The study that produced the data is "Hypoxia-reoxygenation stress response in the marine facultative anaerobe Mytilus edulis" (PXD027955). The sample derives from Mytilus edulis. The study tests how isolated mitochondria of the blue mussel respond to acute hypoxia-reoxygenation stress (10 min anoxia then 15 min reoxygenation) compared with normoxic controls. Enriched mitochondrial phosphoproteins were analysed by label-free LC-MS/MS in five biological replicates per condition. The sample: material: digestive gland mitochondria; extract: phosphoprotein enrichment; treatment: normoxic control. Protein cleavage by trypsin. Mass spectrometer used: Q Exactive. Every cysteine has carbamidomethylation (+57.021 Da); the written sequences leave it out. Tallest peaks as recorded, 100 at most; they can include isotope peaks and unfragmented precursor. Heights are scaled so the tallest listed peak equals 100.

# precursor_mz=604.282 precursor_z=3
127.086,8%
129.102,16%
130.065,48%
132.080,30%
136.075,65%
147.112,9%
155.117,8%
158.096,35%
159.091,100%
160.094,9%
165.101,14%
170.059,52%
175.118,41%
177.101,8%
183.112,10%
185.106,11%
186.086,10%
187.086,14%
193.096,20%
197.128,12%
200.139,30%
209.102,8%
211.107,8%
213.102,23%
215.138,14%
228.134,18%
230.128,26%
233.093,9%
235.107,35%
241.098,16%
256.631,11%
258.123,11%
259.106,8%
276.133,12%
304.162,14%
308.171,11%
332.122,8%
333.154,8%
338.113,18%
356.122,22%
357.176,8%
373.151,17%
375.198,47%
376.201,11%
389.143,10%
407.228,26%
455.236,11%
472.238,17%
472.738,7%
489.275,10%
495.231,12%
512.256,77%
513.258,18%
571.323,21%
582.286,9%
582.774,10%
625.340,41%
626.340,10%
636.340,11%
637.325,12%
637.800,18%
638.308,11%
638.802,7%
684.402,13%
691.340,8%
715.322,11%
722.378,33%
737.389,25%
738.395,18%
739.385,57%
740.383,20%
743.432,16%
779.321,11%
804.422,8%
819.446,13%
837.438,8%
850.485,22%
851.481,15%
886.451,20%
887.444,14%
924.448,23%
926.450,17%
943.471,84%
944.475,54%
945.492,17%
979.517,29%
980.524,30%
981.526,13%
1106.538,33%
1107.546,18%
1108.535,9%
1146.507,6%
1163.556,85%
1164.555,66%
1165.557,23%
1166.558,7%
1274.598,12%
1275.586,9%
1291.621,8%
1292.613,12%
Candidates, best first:
1. WADFQGYGFNLHAER, 99%
Formula: C84H111N23O23 | Backbone bonds with an ion: 13 of 14 | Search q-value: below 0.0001 | Protein: SLC9A3R1 (MEDL_3036, A0A8S3PUB7)
Peak labels: imm(W) 159.091, y(10) 1163.556, y(8) 943.471, y(4) 512.256, y(10) isotope 1164.555, imm(Y) 136.075, y(6) 739.385, y(8) isotope 944.475, y(3) 375.198, y(1) 175.118, y(5) 625.340, y(9) 1106.538, int. NL-CO 200.139, a(2) 230.128, y(10) 2nd isotope 1165.557, y(6) isotope 740.383, y(7) 886.451, int. NL 228.134, y(9) isotope 1107.546, y(11)-NH3++ 637.800, y(4) isotope 513.258, b(3) 373.151, y(8)-NH3 926.450, y(8)++ 472.238, y(2) 304.162, int. FQ 276.133, y(11)-NH3 1274.598, y(4)-NH3 495.231, y(4)++ 256.631, b(2) 258.123, y(3) isotope 376.201, y(5) isotope 626.340, int. QG 186.086, y(10)++ 582.286, imm(W) isotope 160.094, int. FQG 333.154, int. HA 209.102, y(11) 1291.621, y(10) 3rd isotope 1166.558, y(8)++ isotope 472.738